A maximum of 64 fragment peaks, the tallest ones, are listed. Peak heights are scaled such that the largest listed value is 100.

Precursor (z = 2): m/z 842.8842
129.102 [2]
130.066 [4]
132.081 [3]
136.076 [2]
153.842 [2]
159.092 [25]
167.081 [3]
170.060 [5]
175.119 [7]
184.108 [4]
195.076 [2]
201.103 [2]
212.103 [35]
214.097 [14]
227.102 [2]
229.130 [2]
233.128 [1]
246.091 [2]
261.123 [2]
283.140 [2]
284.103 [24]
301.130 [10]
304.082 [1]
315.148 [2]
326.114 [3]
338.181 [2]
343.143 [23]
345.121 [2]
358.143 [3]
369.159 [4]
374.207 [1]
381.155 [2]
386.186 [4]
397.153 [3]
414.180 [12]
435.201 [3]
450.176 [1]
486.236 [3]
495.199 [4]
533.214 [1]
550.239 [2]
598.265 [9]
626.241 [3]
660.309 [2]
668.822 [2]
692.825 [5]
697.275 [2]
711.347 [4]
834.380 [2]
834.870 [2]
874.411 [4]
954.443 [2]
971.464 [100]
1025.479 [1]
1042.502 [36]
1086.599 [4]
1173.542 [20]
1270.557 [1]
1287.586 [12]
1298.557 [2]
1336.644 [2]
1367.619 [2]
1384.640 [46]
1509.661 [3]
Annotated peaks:
175.119 → y1 +R
435.201 → y3 +ME
598.265 → y4 +Y
711.347 → y5 +I
874.411 → y6 +Y
971.464 → y7 +P
486.236 → y7(2+)
1042.502 → y8 +A
1173.542 → y9 +M
1287.586 → y10 +N
1384.640 → y11 +P
692.825 → y11(2+)
301.130 → b2 +WN
954.443 → y7-17
1025.479 → y8-17
1270.557 → y10-17
1367.619 → y11-17
284.103 → b2-17
381.155 → b3-17
495.199 → b4-17
626.241 → b5-17
697.275 → b6-17
184.108 → internal-NP-28
212.103 → internal-NP
233.128 → internal-PY-28
246.091 → internal-NM
261.123 → internal-PY
343.143 → internal-PNM
374.207 → internal-PYI
414.180 → internal-PNMA
136.076 → immonium Y
159.092 → immonium W
Putative peptide: WNPNMAPYIYMER [0.99]
Mods: none | Elemental formula: C77H109N19O20S2 | Calculated monoisotopic mass: 1683.7538 Da | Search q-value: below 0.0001 | Neutral mass: 1683.754 Da | Order not fixed by the main ion series: W1-N2, M11-E12

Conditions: The sample derives from Maribacter sp. MAR_2009_72. The study asks how particle-associated Maribacter strains degrade laminarin without a canonical polysaccharide utilization locus. Maribacter sp. MAR_2009_72 was grown on limiting casamino acids alone or with added laminarin, glucose or galactose, in triplicate cultures, and whole-cell proteomes were compared. Sample conditions: strain: MAR_2009_72 (DSM 29384); material: cells; medium: HaHa_100V with 0.3 g/L casamino acids; treatment: galactose; dose: 2 g/L; time: harvest at OD600 0.25. The proteins underwent trypsin digestion. How were the spectra acquired? On Q Exactive HF, using HCD.